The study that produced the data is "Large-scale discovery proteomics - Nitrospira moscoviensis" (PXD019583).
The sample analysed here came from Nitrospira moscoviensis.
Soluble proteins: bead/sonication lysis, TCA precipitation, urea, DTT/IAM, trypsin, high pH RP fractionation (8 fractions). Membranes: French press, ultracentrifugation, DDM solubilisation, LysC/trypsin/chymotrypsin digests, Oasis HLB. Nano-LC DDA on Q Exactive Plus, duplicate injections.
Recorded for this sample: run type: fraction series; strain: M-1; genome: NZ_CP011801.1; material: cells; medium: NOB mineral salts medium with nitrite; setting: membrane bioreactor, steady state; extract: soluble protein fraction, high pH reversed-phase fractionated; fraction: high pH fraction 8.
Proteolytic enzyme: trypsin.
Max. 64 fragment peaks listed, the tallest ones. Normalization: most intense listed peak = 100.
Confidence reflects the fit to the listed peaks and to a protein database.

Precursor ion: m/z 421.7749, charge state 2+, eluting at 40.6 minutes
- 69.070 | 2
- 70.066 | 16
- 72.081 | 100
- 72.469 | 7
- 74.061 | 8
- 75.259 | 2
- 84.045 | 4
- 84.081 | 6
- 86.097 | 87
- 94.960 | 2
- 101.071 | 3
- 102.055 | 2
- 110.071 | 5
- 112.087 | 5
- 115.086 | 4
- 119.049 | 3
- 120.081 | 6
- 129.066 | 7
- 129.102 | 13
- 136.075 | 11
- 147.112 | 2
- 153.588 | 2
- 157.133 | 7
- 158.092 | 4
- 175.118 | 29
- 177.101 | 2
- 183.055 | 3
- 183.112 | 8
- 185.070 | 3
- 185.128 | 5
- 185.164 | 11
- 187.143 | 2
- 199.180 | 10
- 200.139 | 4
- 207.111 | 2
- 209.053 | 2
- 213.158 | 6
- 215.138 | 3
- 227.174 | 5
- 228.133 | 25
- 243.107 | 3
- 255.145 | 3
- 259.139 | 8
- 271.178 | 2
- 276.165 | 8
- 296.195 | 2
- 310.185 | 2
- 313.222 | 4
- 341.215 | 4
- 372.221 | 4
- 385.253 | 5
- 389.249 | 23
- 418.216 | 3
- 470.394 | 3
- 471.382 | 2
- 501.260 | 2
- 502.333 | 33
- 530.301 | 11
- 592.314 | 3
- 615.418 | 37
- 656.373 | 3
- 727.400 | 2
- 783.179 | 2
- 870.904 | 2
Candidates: {"AGVLILTR": "very strong"}
PTMs: none
Calculated mass: 841.5385 Da
Explained intensity: 72%
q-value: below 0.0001
Taxon: Nitrospira moscoviensis
Fragment matches:
72.081 Imm-V
86.097 Imm-L/I
615.418 y5
502.333 y4
175.118 y1
228.133 b3
389.249 y3
185.164 int. VL-CO
199.180 int. LI-CO
74.061 Imm-T
276.165 y2
259.139 y2-NH3
129.066 b2
213.158 int. VL
112.087 Imm-R-NH3
227.174 int. LI
372.221 y3-NH3
341.215 b4
200.139 a3
313.222 a4
158.092 y1-NH3
101.071 a2
215.138 int. LT
187.143 int. LT-CO